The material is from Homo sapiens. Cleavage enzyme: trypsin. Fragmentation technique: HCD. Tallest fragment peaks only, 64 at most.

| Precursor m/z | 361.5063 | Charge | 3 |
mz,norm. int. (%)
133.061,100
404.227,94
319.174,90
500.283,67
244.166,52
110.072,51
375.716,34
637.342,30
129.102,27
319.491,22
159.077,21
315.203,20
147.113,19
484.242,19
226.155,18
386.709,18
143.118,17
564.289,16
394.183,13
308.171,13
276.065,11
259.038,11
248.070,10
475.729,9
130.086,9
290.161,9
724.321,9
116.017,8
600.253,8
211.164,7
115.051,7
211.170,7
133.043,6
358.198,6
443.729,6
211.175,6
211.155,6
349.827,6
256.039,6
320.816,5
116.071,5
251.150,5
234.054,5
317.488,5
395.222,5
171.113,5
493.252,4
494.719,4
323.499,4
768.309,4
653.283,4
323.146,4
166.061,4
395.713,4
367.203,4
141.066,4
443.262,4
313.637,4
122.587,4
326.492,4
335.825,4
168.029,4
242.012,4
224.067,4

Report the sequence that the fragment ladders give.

Neutral mass 1081.497 Da (precursor m/z 361.5063, 3+).

Series: y; read from: C-terminus; start: water plus a proton (19.018):
y1 147.113: +128.095 = K
y2 244.166: +97.053 = P
y3 315.203: +71.037 = A
y4 443.262: +128.059 = Q
y5 500.283: +57.021 = G
y6 637.342: +137.059 = H
MH+ exceeds the last y ion by 445.16, corresponding to a gap, left open

b series from the N-terminal end, starting value H+ (1.007):
b2 276.065: +275.058 = a gap consistent with C(+57.02) + D
b? 768.309: +492.244 = a gap, left open
MH+ - H2O - last b ion: 296.18 = a gap, left open

The complement of y 637.342 lies 170.10 from b 276.065: a gap consistent with A + V, or G + L/I

That gives <275.058><170.10>HGQAPK; these steps do not settle the rest.

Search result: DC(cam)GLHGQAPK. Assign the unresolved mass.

- DC(cam): calculated 275.058, observed 275.058
- GL: calculated 170.106, observed 170.10
The whole peptide comes to 1081.497 Da, against 1081.497 measured.

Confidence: 99%
Annotation: 147.113 -> y1, 244.166 -> y2, 122.587 -> y2 2+, 315.203 -> y3, 443.262 -> y4, 500.283 -> y5, 637.342 -> y6, 319.174 -> y6 2+, 375.716 -> y7 2+, 404.227 -> y8 2+, 484.242 -> y9 2+, 276.065 -> b2, 768.309 -> b7, 129.102 -> y1-H2O, 130.086 -> y1-NH3, 226.155 -> y2-H2O, 367.203 -> y7-NH3 2+, 395.713 -> y8-NH3 2+, 475.729 -> y9-NH3 2+, 248.070 -> a2, 143.118 -> int. GL-CO, 171.113 -> int. GL, 251.150 -> int. LH, 308.171 -> int. GLH, 323.146 -> int. HGQ, 394.183 -> int. HGQA, 110.072 -> imm H, 133.043 -> imm C(cam)